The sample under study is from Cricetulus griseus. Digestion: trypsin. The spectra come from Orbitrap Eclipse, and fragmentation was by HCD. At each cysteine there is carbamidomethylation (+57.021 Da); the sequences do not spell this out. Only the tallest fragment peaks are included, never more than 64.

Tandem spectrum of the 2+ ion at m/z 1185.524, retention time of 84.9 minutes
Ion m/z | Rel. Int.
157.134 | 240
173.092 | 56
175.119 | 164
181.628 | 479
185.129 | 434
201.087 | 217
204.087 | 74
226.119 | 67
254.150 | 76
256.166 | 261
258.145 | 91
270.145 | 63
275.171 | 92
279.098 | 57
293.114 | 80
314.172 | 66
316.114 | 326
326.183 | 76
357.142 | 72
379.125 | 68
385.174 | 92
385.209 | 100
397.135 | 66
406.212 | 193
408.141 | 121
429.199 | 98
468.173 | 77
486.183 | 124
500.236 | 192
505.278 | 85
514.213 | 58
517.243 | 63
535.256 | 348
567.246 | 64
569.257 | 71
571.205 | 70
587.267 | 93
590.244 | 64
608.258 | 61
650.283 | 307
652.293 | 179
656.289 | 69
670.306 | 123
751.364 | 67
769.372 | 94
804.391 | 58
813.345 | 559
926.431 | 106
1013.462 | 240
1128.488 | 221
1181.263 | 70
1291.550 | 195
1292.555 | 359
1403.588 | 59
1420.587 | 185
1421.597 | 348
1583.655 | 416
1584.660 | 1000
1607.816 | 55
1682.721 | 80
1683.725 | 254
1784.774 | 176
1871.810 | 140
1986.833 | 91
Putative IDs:
#1 ALAEDSTVYEYDSIYDEMQK, 99%
PTMs: none
Elemental formula: C103H152N22O40S
Calculated mass: 2369.0257 Da
Matched intensity: 55%
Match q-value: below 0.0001
Neutral mass: 2369.033 Da
Identified fragments:
ion	m/z
y2+	275.171
y3+	406.212
y4+	535.256
y5+	650.283
y6+	813.345
y7+	926.431
y8+	1013.462
y9+	1128.488
y10+	1291.550
y11+	1420.587
y12+	1583.655
y13+	1682.721
b2+	185.129
b3+	256.166
b4+	385.209
b5+	500.236
b6+	587.267
y2-NH3+	258.145
y4-H2O+	517.243
b6-H2O+	569.257
b7-H2O+	670.306
b8-H2O+	769.372
a2+	157.134
int(AE-CO)	173.092
int(AE)	201.087
int(YD)	279.098
int(YE)	293.114
int(LAE)	314.172
int(AED)	316.114
int(EYD)	408.141
int(LAED)	429.199
int(YEYD)	571.205